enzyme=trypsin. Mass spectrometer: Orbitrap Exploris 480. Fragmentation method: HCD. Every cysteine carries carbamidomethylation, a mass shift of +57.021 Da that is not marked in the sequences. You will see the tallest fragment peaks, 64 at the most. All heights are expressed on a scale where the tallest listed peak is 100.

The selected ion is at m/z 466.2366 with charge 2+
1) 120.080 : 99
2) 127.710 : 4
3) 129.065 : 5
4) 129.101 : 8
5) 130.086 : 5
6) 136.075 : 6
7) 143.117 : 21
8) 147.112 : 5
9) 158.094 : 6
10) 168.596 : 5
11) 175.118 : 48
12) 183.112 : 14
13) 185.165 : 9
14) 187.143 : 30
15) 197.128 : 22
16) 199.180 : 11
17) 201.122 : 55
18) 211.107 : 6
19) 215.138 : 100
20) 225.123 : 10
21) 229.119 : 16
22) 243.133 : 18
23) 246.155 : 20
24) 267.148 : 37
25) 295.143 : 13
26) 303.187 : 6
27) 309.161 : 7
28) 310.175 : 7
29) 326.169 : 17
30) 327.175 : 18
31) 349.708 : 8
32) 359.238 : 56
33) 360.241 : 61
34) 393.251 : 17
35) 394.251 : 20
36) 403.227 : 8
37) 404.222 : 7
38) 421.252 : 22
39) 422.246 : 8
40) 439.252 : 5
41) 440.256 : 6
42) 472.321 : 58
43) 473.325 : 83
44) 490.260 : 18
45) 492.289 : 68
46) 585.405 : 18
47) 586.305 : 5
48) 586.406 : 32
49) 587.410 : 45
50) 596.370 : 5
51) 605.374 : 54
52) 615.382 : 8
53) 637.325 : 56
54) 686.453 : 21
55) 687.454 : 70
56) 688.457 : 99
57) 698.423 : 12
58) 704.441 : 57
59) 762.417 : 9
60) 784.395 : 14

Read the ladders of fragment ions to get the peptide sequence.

Precursor neutral mass is 930.459 Da (m/z 466.2366, charge state 2+).

The y ions, taken from the C-terminus, build up from water plus a proton (19.018):
y1 175.118: +156.100 = R
y3 403.227: +228.109 = possibly D + L/I, or E + V, or M + P
y4 490.260: +87.033 = S
y5 637.325: +147.065 = F
y6 784.395: +147.070 = F
From: last y ion; to: whole peptide (MH+); difference: 147.07 = F

Sequence with mass gaps: FFFS<228.109>R.

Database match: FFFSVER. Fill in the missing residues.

228.109: VE, 228.111 by calculation
Peptide mass: 930.460 Da (calculated).

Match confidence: 0.98
Ion assignments: 175.118 = y1, 403.227 = y3, 490.260 = y4, 637.325 = y5, 784.395 = y6, 295.143 = b2, 158.094 = y1-NH3, 267.148 = a2, 120.080 = Imm-F